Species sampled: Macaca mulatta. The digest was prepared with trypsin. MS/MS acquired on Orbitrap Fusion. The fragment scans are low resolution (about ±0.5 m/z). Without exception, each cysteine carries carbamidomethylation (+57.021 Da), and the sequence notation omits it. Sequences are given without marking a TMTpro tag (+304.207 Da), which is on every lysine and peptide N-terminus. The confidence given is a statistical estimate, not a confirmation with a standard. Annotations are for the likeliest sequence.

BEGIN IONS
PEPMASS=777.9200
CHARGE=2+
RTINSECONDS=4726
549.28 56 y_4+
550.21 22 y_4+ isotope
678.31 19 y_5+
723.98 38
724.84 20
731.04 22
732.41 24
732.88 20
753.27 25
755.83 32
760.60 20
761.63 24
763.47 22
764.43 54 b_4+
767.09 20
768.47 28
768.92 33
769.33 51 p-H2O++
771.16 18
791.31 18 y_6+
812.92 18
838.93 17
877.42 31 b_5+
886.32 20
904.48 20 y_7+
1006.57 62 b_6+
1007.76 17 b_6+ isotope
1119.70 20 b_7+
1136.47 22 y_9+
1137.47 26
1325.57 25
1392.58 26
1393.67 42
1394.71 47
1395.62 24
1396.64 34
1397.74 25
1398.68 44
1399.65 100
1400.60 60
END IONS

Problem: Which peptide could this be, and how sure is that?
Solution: NTMILEICTR
Reliability: near certain

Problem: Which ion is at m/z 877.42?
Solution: The ion observed at m/z 877.42 is b_5+. It represents the first 5 residues (NTMIL), charge 1+.